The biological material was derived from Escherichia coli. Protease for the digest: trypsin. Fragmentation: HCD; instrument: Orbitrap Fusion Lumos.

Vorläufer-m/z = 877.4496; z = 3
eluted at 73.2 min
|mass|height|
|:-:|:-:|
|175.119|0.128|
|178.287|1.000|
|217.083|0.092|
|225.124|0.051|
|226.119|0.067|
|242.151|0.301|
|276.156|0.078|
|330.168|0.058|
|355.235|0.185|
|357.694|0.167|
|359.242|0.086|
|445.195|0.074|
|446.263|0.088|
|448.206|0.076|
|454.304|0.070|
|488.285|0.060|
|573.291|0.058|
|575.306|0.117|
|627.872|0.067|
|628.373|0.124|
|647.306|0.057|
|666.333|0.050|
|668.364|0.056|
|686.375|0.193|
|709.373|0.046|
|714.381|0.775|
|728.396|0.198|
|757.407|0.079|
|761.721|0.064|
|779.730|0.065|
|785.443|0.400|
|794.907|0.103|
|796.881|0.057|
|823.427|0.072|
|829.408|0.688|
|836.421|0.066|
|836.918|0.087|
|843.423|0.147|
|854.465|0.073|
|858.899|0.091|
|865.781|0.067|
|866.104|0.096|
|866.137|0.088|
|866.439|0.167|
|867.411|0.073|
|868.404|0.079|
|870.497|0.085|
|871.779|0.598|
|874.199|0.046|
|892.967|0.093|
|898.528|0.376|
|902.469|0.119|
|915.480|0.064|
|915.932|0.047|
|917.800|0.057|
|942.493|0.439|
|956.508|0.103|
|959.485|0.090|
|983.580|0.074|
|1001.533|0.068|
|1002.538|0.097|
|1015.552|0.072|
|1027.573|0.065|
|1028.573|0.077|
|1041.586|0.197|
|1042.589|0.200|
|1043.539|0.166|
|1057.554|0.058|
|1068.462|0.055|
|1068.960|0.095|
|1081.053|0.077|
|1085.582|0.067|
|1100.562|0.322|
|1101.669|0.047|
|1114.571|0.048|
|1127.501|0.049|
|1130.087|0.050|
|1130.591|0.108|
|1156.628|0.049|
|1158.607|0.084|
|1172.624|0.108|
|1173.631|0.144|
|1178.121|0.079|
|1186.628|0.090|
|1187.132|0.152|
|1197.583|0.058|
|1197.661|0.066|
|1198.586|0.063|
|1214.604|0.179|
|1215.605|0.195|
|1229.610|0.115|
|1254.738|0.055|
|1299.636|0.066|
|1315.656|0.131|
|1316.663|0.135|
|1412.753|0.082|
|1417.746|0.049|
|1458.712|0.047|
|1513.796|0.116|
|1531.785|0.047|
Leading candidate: TDLDKLVIE(+14.02)ME(+14.02)TNGTIDPEEAIR
Chance of being right: 90%
Monoisotopic mass: 2629.3157 Da | Precursor error: +4.3 ppm | Matched intensity: 46% | Cleavages seen: 18 of 22 | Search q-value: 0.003 | Neutral mass: 2629.327 Da | Residues whose order the peaks leave open: T1-D2, E11-T12, P18-E19, A21-I22
Matched peaks: 175.119 y1, 217.083 b2, 330.168 b3, 357.694 y6²⁺, 359.242 y3, 445.195 b4, 488.285 y4, 573.291 b5, 668.364 b6-H2O, 686.375 b6, 714.381 y6, 785.443 b7, 829.408 y7, 836.421 b15-NH3²⁺, 836.918 b15-NH3²⁺ isotope, 871.779 precursor-NH3³⁺, 898.528 b8, 942.493 y8, 1041.586 b9, 1042.589 b9 isotope, 1043.539 y9, 1100.562 y10, 1172.624 b10, 1173.631 b10 isotope, 1197.583 y11-NH3, 1198.586 y11-NH3 isotope, 1214.604 y11, 1215.605 y11 isotope, 1458.712 y13